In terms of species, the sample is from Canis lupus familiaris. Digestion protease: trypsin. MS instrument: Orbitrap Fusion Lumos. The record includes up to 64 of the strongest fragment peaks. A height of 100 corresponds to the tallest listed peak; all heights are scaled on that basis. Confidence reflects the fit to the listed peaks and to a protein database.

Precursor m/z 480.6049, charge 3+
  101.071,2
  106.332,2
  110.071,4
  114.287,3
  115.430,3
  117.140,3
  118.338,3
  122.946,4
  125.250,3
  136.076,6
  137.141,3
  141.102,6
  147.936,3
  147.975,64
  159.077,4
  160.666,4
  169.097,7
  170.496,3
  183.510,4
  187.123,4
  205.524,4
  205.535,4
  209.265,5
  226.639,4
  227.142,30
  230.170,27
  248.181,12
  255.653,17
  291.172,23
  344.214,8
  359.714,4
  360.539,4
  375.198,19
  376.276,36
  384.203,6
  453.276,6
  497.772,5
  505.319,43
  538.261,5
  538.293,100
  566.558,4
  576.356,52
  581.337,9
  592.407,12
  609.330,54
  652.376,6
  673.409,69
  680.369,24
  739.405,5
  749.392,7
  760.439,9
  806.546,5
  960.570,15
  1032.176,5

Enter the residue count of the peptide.
11 residues in total.

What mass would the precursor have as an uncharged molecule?
The value is 1438.793 Da, the product of (m/z − 1.00728) and 3.

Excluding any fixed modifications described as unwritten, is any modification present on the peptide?
Yes. What should be reported: a TMT 6/10/11-plex tag on the N-terminus and a TMT 6/10/11-plex tag on K11.

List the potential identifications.
(tmt)-GGHGAASPAEK(tmt)
Probability: 99%
Close rivals: none in contention

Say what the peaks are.
- 538.293: b(4)
- 673.409: y(4)
- 609.330: b(5)
- 576.356: y(3)
- 505.319: y(2)
- 376.276: y(1)
- 230.170: tag ion
- 680.369: b(6)
- 375.198: b(7)-H2O++
- 581.337: a(5)
- 760.439: y(5)
- 344.214: b(2)
- 749.392: b(7)-H2O
- 169.097: int. PA
- 141.102: int. PA-CO
- 384.203: b(7)++
- 453.276: a(3)
- 652.376: a(6)
- 110.071: Imm-H
- 159.077: int. AS

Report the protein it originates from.
Cytoskeleton associated protein 4 (A0A8C0M8J0), residues 11 to 21; the same sequence is also encoded elsewhere (other genes: 3).